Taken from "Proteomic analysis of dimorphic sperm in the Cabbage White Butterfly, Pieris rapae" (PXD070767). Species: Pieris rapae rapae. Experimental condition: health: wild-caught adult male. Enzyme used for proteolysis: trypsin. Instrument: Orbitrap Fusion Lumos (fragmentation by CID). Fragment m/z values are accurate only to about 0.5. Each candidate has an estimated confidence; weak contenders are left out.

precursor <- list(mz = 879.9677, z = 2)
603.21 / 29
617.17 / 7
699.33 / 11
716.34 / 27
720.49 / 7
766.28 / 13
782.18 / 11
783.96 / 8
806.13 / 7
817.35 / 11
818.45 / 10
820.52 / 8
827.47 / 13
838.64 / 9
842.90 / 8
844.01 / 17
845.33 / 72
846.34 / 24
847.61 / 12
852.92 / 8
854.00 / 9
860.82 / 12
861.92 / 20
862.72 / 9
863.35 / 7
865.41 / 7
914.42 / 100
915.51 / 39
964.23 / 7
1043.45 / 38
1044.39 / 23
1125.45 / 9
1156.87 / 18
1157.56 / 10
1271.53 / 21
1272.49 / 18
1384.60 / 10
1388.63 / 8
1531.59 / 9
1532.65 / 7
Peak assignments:
- 617.17: y5
- 817.35: y7 +TV
- 914.42: y8 +P
- 1043.45: y9 +E
- 1271.53: y11 +DL
- 1384.60: y12 +I
- 1531.59: y13 +F
- 766.28: y13++
- 603.21: b5
- 845.33: b7 +LE
- 699.33: y6-NH3 or b6-NH3
- 716.34: y6 or b6
- 846.34: b7 isotope
- 915.51: y8 isotope
- 1044.39: y9 isotope
- 1272.49: y11 isotope
- 1532.65: y13 isotope
Likeliest peptide: [+57.0215]-AVFIDLEPTVVDEVR, fair
Measured neutral mass: 1757.921 Da